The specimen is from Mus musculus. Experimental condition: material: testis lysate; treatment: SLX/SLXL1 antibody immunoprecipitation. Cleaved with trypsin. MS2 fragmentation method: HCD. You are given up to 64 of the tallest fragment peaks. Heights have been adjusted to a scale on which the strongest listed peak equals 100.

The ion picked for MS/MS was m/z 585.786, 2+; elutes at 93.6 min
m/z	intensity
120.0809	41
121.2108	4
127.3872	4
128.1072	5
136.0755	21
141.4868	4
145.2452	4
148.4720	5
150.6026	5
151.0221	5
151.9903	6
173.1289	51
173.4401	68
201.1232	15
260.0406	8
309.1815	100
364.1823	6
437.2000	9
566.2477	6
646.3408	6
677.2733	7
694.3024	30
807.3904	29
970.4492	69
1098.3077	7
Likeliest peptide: TVYLQEMMR (secure)
PTMs: none
Elemental formula: C50H83N13O15S2
Theoretical neutral mass: 1169.5573 Da
Share of listed intensity explained: 46%
Backbone bonds with an ion: 5 of 8
Species: Mus musculus
Cleavage: one end was not made by the enzyme
Residues the ladder does not order: T1-V2, M7-R9
Annotation:
mz,ion
136.0755,imm. Y
173.1289,a2
201.1232,b2
437.2000,y3
566.2477,y4
677.2733,y5-NH3
694.3024,y5
807.3904,y6
970.4492,y7